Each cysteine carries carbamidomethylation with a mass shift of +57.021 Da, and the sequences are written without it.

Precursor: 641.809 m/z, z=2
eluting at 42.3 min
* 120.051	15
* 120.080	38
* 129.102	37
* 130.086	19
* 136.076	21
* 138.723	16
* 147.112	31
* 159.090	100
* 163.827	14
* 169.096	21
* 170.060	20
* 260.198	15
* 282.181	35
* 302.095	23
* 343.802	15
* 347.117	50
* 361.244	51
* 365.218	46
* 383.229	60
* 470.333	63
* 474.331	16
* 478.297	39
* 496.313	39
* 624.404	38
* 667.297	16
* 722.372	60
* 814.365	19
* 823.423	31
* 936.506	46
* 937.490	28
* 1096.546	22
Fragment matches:
- y1, 147.11
- y6, 722.37
- y7, 823.42
- y8, 936.51
- y9, 1096.55
- b2, 347.12
- y1-H2O, 129.10
- y1-NH3, 130.09
- imm. Y, 136.08
- imm. W, 159.09
Candidates:
1. WCLTPDYVTK | almost certain
PTMs: only the fixed ones
Formula: C59H87N13O17S
Backbone bonds with an ion: 5 of 9
Species: Caenorhabditis elegans
Neutral mass: 1281.603 Da

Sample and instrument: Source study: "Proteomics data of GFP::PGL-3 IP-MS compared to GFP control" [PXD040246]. Sample species: Caenorhabditis elegans. Sample conditions: material: embryos; treatment: heat stress (26 °C); extract: GFP-Trap immunoprecipitation. Protease: trypsin. Mass spectrometer Orbitrap Exploris 480, fragmentation HCD.